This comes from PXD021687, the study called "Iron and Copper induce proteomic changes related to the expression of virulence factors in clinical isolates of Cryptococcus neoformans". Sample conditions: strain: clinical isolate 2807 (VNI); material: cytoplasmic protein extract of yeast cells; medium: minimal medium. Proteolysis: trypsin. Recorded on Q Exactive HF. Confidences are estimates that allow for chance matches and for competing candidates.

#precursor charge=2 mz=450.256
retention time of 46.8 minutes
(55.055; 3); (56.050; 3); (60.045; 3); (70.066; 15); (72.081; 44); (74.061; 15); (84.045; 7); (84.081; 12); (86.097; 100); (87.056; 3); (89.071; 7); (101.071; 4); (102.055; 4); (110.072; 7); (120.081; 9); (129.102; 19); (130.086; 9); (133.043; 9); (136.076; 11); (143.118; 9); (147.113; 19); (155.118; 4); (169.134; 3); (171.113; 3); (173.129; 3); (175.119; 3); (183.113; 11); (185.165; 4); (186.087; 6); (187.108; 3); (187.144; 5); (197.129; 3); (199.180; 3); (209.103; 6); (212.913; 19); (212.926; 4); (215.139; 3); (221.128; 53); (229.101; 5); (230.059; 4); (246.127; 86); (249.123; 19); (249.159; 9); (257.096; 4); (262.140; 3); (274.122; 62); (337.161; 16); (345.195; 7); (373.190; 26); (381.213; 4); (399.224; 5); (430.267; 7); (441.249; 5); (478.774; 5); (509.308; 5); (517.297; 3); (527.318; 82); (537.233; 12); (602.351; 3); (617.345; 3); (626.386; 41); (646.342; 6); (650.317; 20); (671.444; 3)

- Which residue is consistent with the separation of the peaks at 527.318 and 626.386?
  The gap is 99.068, which matches valine (V), residue mass 99.068.

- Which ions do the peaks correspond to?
  y1 +K 147.11, y4 +PSV 430.27, y5 +P 527.32, y6 +V 626.39, b2 +C(cam)L 274.12, b3 +V 373.19, y1-H2O 129.10, y1-NH3 130.09, y5-H2O 509.31, a1 133.04, a2 246.13, a3 345.20, prec-H2O++ 441.25, int(VP-CO) 169.13, int(SV) 187.11, int(VP) 197.13, int(VPPS) 381.21, imm(S) 60.05, imm(P) 70.07, imm(V) 72.08, imm(K-NH3) 84.08, imm(L/I) 86.10

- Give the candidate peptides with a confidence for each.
  C(cam)LVPPSVK, probability 98%

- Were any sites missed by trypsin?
  Missed sites: 0.

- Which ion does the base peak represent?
  The annotation at m/z 86.097 is imm(L/I), which stands for the immonium ion of leucine or isoleucine.